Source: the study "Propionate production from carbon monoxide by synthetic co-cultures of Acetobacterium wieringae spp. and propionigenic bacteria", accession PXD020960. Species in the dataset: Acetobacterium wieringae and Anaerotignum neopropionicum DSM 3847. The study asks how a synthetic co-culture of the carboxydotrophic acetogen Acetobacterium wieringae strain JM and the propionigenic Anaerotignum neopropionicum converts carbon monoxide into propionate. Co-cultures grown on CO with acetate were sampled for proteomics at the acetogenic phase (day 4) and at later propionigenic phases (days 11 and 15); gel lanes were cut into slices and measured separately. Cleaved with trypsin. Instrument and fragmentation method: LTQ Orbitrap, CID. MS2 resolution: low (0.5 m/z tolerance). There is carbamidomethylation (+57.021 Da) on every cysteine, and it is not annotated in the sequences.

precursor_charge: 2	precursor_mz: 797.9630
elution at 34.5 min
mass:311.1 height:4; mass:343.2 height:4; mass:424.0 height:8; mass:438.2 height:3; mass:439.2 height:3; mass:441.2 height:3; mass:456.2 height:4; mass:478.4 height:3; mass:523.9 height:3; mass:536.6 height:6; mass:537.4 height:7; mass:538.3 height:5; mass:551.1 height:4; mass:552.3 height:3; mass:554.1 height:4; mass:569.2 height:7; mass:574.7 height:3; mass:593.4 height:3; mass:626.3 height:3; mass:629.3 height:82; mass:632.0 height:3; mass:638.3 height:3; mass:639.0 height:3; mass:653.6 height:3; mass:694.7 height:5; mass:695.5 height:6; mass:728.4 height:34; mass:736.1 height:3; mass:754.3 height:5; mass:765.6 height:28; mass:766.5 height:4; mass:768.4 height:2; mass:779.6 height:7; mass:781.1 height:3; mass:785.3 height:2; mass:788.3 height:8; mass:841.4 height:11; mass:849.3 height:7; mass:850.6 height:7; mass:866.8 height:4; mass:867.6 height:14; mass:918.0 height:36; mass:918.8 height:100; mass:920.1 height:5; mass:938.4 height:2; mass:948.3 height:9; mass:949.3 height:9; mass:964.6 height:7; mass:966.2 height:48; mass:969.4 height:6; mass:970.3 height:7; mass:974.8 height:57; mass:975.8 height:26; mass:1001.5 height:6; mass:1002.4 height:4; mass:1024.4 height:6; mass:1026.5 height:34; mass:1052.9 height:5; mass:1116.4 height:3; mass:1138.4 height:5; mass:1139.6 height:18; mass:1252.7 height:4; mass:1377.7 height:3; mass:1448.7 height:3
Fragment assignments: 629.3: y7 | 728.4: y8 +V | 841.4: y9 +L | 969.4: y10 +Q | 1026.5: y11 +G | 1139.6: y12 +I | 1252.7: y13 +I | 343.2: b3 +ENV | 456.2: b4 +I | 569.2: b5 +I | 626.3: b6 +G | 754.3: b7 +Q | 1448.7: b15 | 438.2: b4-H2O | 551.1: b5-H2O | 849.3: b8-H2O | 938.4: a9
Match: ENVIIGQLVPAGTGVK - high, 99%
Modified residues: none
Elemental formula: C71H123N19O22
Monoisotopic mass: 1593.9090 Da
Share of listed intensity explained: 32%
Bonds covered: 8 of 15
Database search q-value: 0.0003
Protein: DNA-directed RNA polymerase subunit beta' (rpoC, A0A5D0WIR9)
Residues: 1140-1155
Organism: Acetobacterium wieringae
Precursor neutral mass: 1593.911 Da
Residues whose order the peaks leave open: E1-V3, P10-V15